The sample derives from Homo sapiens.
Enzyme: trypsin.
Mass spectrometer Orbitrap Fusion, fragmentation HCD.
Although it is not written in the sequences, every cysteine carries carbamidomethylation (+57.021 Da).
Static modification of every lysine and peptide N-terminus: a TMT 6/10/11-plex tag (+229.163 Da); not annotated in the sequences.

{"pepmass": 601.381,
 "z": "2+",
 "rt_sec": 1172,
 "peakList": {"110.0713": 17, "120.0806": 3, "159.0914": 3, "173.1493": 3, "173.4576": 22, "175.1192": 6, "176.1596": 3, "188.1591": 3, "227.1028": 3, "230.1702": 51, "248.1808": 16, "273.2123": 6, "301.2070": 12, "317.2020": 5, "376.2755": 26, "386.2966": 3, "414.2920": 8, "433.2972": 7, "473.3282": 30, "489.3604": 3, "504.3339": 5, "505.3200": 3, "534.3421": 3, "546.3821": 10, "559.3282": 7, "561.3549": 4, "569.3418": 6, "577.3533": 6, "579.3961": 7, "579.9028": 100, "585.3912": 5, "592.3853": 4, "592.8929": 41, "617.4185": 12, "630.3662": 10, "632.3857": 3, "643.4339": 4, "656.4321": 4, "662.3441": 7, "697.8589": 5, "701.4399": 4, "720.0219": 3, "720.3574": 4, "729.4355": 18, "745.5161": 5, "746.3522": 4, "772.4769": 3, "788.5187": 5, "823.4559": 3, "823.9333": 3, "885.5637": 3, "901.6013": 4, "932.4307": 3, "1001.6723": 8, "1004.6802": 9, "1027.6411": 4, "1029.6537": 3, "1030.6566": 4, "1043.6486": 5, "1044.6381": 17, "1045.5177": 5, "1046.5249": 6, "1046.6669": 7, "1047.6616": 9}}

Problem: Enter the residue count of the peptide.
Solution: Length: 7 residues.

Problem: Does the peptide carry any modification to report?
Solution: The answer is no.

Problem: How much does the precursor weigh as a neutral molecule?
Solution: Mass (neutral) 1200.747 Da, computed as (m/z − 1.00728) × 2.

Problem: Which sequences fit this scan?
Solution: SLEAVPK
How sure: high, 99%

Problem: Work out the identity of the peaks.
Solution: 376.2755 = y1, 473.3282 = y2, 643.4339 = y4, 772.4769 = y5, 885.5637 = y6, 317.2020 = b1, 559.3282 = b3, 630.3662 = b4, 729.4355 = b5, 701.4399 = a5, 230.1702 = cleaved tag

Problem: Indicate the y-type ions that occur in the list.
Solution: y1, y2, y4, y5 and y6.

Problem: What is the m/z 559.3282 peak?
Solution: mz=559.3282; ion=b3; description=the first 3 residues (SLE), charge 1+

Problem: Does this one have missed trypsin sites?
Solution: No.

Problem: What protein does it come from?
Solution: TBC1 domain family member 2A (TBC1D2, Q9BYX2), residues 40 to 46.